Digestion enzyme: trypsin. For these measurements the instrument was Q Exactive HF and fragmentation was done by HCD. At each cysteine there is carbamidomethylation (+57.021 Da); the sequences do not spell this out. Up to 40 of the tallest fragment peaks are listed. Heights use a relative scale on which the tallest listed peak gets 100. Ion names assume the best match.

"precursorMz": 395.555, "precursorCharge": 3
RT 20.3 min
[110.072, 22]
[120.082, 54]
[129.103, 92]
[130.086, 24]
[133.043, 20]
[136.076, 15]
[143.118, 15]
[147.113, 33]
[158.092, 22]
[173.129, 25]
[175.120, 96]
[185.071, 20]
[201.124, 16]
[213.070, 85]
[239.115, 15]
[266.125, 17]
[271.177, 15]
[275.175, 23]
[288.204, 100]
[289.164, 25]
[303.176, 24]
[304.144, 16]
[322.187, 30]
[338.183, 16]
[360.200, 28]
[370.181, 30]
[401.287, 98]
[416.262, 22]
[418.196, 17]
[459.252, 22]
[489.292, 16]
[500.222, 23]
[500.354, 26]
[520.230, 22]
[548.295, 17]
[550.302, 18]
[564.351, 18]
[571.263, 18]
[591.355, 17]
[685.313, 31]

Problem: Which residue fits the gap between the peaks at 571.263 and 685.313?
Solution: Subtraction gives 114.050, which matches the residue mass of asparagine (N) (114.043).

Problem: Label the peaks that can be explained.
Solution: 175.120 is y(1); 288.204 is y(2); 401.287 is y(3); 500.354 is y(4); 266.125 is b(3); 500.222 is b(5); 571.263 is b(6); 685.313 is b(7); 158.092 is y(1)-NH3; 271.177 is y(2)-NH3; 110.072 is immonium H; 136.076 is immonium Y

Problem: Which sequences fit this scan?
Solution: AGHYAANVIIR (99%)

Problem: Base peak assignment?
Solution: m/z 288.204 is y(2): the last 2 residues (IR), charge 1+.

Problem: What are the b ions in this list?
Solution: b3, b5, b6 and b7.